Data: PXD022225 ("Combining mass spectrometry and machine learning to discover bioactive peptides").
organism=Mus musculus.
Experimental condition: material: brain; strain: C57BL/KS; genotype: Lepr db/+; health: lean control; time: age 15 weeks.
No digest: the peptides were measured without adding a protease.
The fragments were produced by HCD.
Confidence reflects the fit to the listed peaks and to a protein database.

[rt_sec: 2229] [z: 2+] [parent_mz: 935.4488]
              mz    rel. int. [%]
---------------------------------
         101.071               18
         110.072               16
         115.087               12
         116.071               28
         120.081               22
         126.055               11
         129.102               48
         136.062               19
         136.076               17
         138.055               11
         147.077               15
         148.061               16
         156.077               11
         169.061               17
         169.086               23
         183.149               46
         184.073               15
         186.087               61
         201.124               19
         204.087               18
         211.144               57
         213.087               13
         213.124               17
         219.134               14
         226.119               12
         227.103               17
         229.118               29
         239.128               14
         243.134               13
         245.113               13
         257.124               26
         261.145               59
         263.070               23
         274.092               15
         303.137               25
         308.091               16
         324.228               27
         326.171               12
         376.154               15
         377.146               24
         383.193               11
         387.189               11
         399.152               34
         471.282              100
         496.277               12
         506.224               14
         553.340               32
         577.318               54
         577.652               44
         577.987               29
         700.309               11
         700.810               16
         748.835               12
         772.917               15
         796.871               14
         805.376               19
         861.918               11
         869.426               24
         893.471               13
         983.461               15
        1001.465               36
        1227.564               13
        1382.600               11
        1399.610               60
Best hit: GQASGTEQKNPEGDPLLE [firm]
Monoisotopic mass: 1868.8752 Da | Mass error: +4.2 ppm | Bond coverage: 9 of 17 | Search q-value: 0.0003 | Protein: Protein AF1q (Mllt11, P97783) | Organism: Mus musculus | Neutral mass: 1868.883 Da | Order not shown by the fragments: G1-Q2, S4-K9, P11-E12, G13-D14
Interpreted peaks:
ion	m/z
y4+	471.282
b2+	186.087
b14+	1399.610
y2+	261.145
b10+	1001.465
internal PEGD	399.152
internal PLL	324.228
b3+	257.124
y8+	869.426
b16++	805.376
imm Q	101.071
b2-NH3+	169.061
y1+	148.061
b14++ isotope	700.810
y9+	983.461
b16-NH3++	796.871
b12+	1227.564
y2-H2O+	243.134
internal DPL	326.171
b15++	748.835
b14++	700.309
internal GDPL	383.193
b17++	861.918